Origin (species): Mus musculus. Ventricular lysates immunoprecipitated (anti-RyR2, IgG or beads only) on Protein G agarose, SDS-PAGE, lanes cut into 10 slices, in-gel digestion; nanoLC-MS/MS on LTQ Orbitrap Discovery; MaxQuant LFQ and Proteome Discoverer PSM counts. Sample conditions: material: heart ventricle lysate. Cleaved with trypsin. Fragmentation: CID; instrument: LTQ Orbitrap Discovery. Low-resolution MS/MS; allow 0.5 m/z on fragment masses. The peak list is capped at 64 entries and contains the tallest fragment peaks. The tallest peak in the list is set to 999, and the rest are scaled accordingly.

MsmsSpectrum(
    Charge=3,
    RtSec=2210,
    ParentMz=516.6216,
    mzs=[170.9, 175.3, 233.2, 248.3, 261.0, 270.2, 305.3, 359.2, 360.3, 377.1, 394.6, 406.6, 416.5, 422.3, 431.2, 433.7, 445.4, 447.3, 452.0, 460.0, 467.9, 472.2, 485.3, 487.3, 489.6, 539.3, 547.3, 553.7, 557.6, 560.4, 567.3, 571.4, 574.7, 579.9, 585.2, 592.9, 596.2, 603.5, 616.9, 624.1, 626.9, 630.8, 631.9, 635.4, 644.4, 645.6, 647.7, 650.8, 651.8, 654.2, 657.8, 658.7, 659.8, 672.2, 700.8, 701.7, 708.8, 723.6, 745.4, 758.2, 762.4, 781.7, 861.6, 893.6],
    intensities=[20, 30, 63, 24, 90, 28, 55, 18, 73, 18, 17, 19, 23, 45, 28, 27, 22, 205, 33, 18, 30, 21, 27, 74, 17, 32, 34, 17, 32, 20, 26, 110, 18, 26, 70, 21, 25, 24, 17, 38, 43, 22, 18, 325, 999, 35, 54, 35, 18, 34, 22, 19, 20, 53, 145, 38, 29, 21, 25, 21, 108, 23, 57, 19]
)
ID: FLE[Carbamidomethyl]QQNKLLETK, 55%; FLEQQNK[Carbamidomethyl]LLETK, 30%; another sequence or form, 15%
These differ only in where the modification sits.
Fragment assignments (best match):
233.2,a2
261.0,b2
447.3,b3
487.3,y8^2
603.5,y5
635.4,y10-H2O^2
644.4,y10^2
650.8,b10^2
700.8,y11^2